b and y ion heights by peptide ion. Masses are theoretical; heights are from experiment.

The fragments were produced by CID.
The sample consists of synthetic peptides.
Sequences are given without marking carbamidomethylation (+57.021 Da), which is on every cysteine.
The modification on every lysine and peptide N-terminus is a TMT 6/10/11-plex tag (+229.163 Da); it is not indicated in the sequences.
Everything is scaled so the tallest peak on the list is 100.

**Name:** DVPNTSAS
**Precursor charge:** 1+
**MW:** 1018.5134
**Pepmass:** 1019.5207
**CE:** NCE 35
M/Z  Abund  assignment
345.197  61  b1+
444.266  100  b2+
541.318  5  b3+
576.262  20  y6+
655.361  23  b4+
675.331  17  y7+
756.409  30  b5+
843.441  60  b6+
914.478  76  b7+

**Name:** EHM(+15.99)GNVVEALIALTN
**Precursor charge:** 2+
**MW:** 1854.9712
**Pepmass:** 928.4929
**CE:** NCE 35
M/Z  Abund  assignment
418.230  2  y4+
496.272  1  b2+
506.758  2  b7++
531.314  2  y5+
571.279  5  b8++
606.798  35  b9++
644.398  1  y6+
663.340  51  b10++
715.435  1  y7+
755.400  100  b12++
814.372  3  b5+
844.477  1  y8+
862.466  2  b14++
913.440  3  b6+
1012.508  2  b7+
1141.551  1  b8+
1212.588  3  b9+
1213.679  4  y12+
1325.672  3  b10+
1438.756  2  b11+
1509.793  2  b12+

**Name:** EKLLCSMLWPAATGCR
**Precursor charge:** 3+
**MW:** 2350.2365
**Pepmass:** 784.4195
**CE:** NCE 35
M/Z  Abund  assignment
318.150  3  y6++
359.213  5  b1+
366.677  2  y7++
392.171  2  y3+
415.281  6  b3++
459.716  2  y8++
471.823  11  b4++
493.219  3  y4+
551.838  13  b5++
564.256  6  y5+
581.778  5  y10++
595.354  33  b6++
635.293  8  y6+
660.875  77  b7++
705.310  5  y12++
716.471  9  b2+
717.417  100  b8++
732.346  89  y7+
761.852  7  y13++
810.456  33  b9++
818.394  2  y14++
829.555  3  b3+
858.983  4  b10++
894.501  3  b11++
918.425  30  y8+
930.020  1  b12++
942.639  4  b4+
980.544  3  b13++
997.023  3  y15++
1009.054  7  b14++
1031.509  11  y9+
1089.070  28  b15++
1102.669  1  b5+
1162.550  3  y10+
1189.702  1  b6+
1249.582  4  y11+
1320.742  3  b7+
1409.612  5  y12+
1433.826  6  b8+
1619.905  2  b9+

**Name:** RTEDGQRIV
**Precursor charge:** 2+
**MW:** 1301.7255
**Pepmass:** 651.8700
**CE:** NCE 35
M/Z  Abund  assignment
344.193  4  y6++
366.198  2  b4++
386.271  3  b1+
387.271  2  y3+
458.738  1  b6++
487.319  2  b2+
515.330  8  y4+
536.788  40  b7++
572.352  100  y5+
593.331  22  b8++
616.362  12  b3+
687.378  13  y6+
731.389  90  b4+
917.469  6  y8+

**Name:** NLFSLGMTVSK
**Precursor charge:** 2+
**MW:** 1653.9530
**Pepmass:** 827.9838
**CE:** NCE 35
M/Z  Abund  assignment
344.213  8  b1+
376.276  100  y1+
457.297  11  b2+
463.308  11  y2+
562.376  5  y3+
599.839  11  y9++
604.366  12  b3+
663.424  10  y4+
691.398  11  b4+
794.464  6  y5+
804.482  9  b5+
851.486  20  y6+
861.503  8  b6+
964.570  9  y7+
992.544  6  b7+
1051.602  15  y8+
1093.591  5  b8+
1192.660  2  b9+
1198.670  9  y9+
1279.692  2  b10+
1311.754  4  y10+

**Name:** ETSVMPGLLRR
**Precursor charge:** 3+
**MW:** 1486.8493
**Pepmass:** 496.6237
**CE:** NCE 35
M/Z  Abund  assignment
175.119  24  y1+
222.656  2  y3++
279.198  3  y4++
307.708  2  y5++
331.220  6  y2+
356.235  100  y6++
359.213  9  b1+
421.755  22  y7++
444.304  11  y3+
460.260  7  b2+
471.289  3  y8++
514.805  2  y9++
547.292  29  b3+
557.388  12  y4+
565.329  47  y10++
614.410  13  y5+
646.361  90  b4+
657.376  73  b10++
711.462  39  y6+
777.401  46  b5+
842.503  2  y7+
931.476  5  b7+
1044.560  2  b8+
1157.644  2  b9+

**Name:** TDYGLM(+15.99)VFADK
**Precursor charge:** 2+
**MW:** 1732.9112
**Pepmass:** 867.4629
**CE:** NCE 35
M/Z  Abund  assignment
331.218  8  b1+
376.276  100  y1+
446.245  79  b2+
491.303  15  y2+
562.340  19  y3+
563.312  3  y8++
609.308  17  b3+
666.330  14  b4+
709.408  35  y4+
779.414  31  b5+
808.477  22  y5+
926.449  14  b6+
955.512  9  y6+
1025.517  16  b7+
1068.596  4  y7+
1125.618  12  y8+
1172.586  11  b8+
1243.623  7  b9+
1288.681  40  y9+
1358.650  56  b10+
1403.708  5  y10+

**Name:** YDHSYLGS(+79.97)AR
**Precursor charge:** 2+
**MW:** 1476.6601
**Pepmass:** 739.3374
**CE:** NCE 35
M/Z  Abund  assignment
246.156  11  y2+
393.234  9  b1+
413.154  4  y3+
417.181  2  y7++
448.211  4  b5++
470.176  22  y4+
485.711  3  y8++
504.753  6  b6++
508.260  100  b2+
533.264  10  b7++
543.224  10  y9++
583.260  9  y5+
616.763  11  b8++
645.319  90  b3+
652.281  10  b9++
732.351  8  b4+
746.323  7  y6+
833.355  10  y7+
895.415  8  b5+
970.414  51  y8+
1008.499  8  b6+
1065.520  4  b7+
1085.441  6  y9+
1303.556  4  b9+

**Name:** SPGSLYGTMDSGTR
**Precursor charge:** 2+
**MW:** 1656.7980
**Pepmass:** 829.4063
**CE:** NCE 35
M/Z  Abund  assignment
317.202  31  b1+
333.188  1  y3+
414.255  1  b2+
420.220  100  y4+
471.276  4  b3+
535.247  3  y5+
558.308  12  b4+
666.288  3  y6+
671.393  29  b5+
767.335  7  y7+
834.456  6  b6+
891.477  5  b7+
987.420  20  y9+
992.525  7  b8+
1100.504  9  y10+
1123.566  6  b9+
1187.536  4  y11+
1238.592  92  b10+
1244.558  6  y12+
1325.625  4  b11+
1341.610  81  y13+
1382.646  1  b12+
1483.694  5  b13+

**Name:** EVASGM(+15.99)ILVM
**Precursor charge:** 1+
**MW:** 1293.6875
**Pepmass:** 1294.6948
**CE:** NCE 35
M/Z  Abund  assignment
458.281  4  b2+
529.318  6  b3+
616.350  6  b4+
673.372  7  b5+
820.407  15  b6+
933.491  27  b7+
1046.575  52  b8+
1145.644  100  b9+